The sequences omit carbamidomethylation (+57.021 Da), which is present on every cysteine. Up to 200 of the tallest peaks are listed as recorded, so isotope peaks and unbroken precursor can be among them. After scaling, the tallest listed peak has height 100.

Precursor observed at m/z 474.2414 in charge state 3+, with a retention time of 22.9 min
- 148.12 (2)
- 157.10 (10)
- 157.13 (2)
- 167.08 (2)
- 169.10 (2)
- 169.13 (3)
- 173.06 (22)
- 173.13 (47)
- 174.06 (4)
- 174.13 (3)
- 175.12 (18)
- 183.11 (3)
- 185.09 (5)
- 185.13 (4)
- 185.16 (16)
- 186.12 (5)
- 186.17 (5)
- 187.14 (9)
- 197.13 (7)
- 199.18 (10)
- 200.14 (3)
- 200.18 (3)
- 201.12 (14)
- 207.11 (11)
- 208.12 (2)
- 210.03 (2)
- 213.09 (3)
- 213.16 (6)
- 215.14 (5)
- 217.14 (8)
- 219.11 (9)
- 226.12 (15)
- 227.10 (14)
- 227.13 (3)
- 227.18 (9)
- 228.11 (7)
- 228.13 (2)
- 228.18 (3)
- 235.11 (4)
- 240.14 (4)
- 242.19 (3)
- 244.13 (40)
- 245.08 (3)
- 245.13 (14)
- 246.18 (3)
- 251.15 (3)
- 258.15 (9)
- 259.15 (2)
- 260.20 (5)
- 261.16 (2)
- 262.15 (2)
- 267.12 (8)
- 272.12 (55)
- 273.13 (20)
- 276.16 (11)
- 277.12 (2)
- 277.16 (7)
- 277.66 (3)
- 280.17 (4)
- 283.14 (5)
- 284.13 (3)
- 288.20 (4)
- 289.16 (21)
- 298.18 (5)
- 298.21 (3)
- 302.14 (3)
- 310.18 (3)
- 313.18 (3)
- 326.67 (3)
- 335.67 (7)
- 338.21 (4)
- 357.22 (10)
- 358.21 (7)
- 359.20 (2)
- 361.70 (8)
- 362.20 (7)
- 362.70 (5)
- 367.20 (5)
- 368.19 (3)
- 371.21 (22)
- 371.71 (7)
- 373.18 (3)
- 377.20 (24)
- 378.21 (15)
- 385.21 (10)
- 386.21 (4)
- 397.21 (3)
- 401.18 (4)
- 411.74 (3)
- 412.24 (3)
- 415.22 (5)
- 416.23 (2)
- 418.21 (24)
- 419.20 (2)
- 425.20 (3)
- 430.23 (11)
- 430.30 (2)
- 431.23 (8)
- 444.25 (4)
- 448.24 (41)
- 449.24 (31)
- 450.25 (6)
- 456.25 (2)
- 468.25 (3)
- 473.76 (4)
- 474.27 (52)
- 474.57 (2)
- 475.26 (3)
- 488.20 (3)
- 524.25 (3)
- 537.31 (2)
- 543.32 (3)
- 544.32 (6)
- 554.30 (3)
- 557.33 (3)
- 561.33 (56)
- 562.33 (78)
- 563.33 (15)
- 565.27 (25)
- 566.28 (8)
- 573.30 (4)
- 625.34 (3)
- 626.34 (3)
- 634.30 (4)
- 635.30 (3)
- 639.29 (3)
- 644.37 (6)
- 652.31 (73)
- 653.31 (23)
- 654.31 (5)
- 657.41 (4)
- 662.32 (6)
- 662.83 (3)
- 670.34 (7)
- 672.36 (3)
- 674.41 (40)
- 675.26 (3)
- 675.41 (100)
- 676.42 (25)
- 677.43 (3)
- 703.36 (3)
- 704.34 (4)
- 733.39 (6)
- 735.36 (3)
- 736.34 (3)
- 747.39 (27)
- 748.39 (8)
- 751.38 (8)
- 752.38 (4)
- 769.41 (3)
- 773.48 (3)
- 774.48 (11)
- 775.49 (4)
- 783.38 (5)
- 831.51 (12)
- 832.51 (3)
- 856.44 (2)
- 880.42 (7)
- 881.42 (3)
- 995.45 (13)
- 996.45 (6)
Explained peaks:
- 175.12: y_1
- 289.16: y_2
- 418.21: y_3
- 565.27: y_4
- 283.14: y_4 2+
- 652.31: y_5
- 880.42: y_7
- 995.45: y_8
- 185.09: b_2
- 298.18: b_3
- 670.34: b_6
- 335.67: b_6 2+
- 769.41: b_7
- 385.21: b_7 2+
- 856.44: b_8
- 401.18: y_3-NH3
- 634.30: y_5-H2O
- 167.08: b_2-H2O
- 280.17: b_3-H2O
- 262.15: b_5-H2O 2+
- 326.67: b_6-H2O 2+
- 157.10: a_2
- 357.22: int LKD
- 444.25: int SLKD
- 566.28: y_4 iso1
- 635.30: y_5-H2O iso1
- 653.31: y_5 iso1
- 654.31: y_5 iso2
- 881.42: y_7 iso1
- 996.45: y_8 iso1
Best candidate: PSLKDEVSFENR
Confidence in the match: 99%
Next best: -
Modified residues: none | Cleavages seen: 10 of 11

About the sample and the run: Conditions of this sample: organism: Plasmodium falciparum; strain: NF54; extract: streptavidin pull-down of biotinylated proteins; method: nanoLC-MS/MS Orbitrap Exploris 480 DDA positive mode. Peptides were generated by digestion with trypsin. Fragmentation: HCD.